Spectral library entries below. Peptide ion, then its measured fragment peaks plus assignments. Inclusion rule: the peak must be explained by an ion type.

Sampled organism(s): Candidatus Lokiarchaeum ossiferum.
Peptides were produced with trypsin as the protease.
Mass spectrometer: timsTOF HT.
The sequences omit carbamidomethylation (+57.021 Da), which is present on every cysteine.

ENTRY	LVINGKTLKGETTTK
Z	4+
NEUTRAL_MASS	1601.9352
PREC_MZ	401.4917
248.159, 19 "y2+"
349.203, 13 "y3+"
577.348, 14 "b11++"
630.836, 11 "y12-NH3++"
631.336, 11 "y12-NH3++ iso1"
636.315, 100 "y6+"
639.355, 41 "y12++"
764.415, 17 "y7+"
978.546, 20 "y9+"
Posterior probability: 99%